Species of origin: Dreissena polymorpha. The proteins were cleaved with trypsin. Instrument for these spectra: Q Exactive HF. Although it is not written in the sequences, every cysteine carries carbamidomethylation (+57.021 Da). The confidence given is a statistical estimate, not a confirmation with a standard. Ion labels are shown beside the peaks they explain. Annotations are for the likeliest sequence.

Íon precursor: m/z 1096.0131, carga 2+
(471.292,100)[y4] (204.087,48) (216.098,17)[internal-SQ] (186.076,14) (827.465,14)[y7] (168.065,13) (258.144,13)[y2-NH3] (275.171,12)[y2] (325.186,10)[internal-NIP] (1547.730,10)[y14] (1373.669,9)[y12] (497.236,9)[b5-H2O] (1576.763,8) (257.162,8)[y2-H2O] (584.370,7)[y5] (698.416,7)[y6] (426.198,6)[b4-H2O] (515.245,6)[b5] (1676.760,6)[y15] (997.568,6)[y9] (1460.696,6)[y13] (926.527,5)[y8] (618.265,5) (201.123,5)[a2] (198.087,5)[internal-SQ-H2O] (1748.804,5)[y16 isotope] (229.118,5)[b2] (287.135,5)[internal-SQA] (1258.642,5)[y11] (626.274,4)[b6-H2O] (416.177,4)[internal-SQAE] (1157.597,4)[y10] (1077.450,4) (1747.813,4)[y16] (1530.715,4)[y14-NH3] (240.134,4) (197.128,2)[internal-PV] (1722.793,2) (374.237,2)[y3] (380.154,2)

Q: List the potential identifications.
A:
  EVSQAESSDTCAVENIPVQK, probability 99%

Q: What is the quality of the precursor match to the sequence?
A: A theoretical m/z of 1096.0128 puts the error at +0.3 ppm.